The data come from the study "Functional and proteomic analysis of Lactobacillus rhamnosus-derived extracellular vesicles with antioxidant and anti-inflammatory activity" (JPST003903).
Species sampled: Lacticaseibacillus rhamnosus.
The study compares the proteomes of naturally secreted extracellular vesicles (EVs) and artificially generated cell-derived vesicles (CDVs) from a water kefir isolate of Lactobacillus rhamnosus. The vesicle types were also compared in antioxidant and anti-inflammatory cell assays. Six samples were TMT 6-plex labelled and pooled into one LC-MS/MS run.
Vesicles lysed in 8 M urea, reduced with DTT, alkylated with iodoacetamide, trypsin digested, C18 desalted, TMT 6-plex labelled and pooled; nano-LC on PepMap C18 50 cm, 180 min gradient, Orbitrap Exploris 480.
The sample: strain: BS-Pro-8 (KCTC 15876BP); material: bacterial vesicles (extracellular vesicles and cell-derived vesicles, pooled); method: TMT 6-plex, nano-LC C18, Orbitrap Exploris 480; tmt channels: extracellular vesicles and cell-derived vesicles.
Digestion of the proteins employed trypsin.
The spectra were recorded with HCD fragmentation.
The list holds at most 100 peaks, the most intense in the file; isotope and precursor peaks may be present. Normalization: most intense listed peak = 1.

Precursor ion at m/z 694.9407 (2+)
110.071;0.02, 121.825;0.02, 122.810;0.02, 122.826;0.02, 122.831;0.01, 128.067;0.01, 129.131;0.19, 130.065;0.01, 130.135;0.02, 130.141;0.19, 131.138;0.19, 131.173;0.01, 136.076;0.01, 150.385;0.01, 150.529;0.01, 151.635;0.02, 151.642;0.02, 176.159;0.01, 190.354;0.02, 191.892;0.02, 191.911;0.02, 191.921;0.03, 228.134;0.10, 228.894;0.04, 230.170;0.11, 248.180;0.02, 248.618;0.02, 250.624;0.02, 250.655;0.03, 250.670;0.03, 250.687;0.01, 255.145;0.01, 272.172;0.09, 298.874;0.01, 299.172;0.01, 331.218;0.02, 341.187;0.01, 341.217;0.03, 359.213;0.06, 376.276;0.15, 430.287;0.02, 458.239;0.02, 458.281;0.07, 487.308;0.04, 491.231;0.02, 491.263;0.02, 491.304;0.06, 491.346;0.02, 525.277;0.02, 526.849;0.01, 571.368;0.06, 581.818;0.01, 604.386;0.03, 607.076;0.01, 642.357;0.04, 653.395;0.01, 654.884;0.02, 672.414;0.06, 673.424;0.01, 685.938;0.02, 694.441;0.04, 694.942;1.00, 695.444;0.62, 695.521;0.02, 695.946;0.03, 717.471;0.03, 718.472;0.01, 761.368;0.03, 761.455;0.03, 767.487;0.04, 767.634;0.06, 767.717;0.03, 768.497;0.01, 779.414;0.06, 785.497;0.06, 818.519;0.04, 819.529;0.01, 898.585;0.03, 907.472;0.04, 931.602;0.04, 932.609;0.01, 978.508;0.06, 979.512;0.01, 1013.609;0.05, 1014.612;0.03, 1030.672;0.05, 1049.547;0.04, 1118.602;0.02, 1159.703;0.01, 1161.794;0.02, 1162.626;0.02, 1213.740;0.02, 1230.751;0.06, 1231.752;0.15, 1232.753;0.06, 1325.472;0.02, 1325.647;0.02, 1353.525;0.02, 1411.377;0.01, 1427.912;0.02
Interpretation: (tmt)-EVLTLIDK(tmt)
Assignment confidence: 0.99
Mods: a TMT 6/10/11-plex tag on the N-terminus and a TMT 6/10/11-plex tag on K8; Theoretical neutral mass: 1387.8692 Da; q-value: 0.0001; From protein: SorC family transcriptional regulator (BWR10_04395, A0A2A5L6K4); Precursor neutral mass: 1387.867 Da
Peak assignments:
y1: 376.276
y2: 491.304
y3: 604.386
y4: 717.471
y5: 818.519
y6: 931.602
y7: 1030.672
b1: 359.213
b2: 458.281
b3: 571.368
b4: 672.414
b5: 785.497
b6: 898.585
b7: 1013.609
b5-H2O: 767.487
a1: 331.218
a2: 430.287
parent-H2O++: 685.938
parent++: 694.942
cleaved tag: 230.170
reporter: 129.131
reporter: 130.135
reporter: 130.141
reporter: 131.138
parent++ 13C: 695.444
parent++ 13C2: 695.946
y4 13C: 718.472
b5-H2O 13C: 768.497
y5 13C: 819.529
y6 13C: 932.609
b7 13C: 1014.612